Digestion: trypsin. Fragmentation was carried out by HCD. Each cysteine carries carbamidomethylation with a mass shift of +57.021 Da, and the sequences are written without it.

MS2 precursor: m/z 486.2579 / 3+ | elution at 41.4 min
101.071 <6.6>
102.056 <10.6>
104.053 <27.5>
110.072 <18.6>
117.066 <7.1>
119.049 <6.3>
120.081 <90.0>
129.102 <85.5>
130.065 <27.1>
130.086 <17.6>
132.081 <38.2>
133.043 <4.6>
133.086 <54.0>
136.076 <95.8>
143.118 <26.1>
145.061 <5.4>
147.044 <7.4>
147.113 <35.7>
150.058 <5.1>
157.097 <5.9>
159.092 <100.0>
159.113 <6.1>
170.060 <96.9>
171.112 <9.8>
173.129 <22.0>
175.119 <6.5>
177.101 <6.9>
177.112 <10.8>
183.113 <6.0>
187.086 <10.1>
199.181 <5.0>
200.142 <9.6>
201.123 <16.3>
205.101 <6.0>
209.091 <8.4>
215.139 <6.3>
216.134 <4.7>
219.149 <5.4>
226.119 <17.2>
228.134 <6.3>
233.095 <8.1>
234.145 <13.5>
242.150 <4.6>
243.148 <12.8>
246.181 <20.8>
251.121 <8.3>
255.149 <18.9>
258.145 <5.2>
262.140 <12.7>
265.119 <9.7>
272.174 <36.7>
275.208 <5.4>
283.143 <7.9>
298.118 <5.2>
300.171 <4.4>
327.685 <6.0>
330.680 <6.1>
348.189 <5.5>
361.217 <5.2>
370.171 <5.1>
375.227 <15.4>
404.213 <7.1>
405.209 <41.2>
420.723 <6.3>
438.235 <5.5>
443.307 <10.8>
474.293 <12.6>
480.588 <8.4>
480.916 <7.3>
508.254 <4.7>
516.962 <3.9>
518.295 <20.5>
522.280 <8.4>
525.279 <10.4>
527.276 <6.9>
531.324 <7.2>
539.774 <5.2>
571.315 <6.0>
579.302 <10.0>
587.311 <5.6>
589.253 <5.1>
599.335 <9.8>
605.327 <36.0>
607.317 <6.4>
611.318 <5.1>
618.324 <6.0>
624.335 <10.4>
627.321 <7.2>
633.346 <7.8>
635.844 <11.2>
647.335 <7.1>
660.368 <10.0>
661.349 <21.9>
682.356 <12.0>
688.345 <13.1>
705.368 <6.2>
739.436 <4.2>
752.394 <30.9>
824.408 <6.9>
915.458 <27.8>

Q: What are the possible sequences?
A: WLNKYFSLGNSK, very high, 99%

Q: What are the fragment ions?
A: 147.113 y1; 234.145 y2; 348.189 y3; 405.209 y4; 518.295 y5; 605.327 y6; 752.394 y7; 915.458 y8; 522.280 y9²⁺; 579.302 y10²⁺; 635.844 y11²⁺; 300.171 b2; 705.368 b5; 129.102 y1-H2O; 130.086 y1-NH3; 216.134 y2-H2O; 587.311 y6-H2O; 525.279 b4-NH3; 688.345 b5-NH3; 272.174 a2; 143.118 internal LG-CO; 171.112 internal LG; 173.129 internal SL-CO; 183.113 internal SL-H2O; 201.123 internal SL; 228.134 internal LN; 258.145 internal SLG; 120.081 imm(F); 136.076 imm(Y); 159.092 imm(W)

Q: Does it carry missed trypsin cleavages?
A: Missed sites: 1, after K4.

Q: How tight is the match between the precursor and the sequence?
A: m/z (calc) = 486.2576; error = +0.6 ppm.

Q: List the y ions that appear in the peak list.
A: y1, y2, y3, y4, y5, y6, y7, y8, y9, y10 and y11.

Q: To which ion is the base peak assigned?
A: The peak at m/z 159.092 belongs to imm(W), i.e. the immonium ion of tryptophan.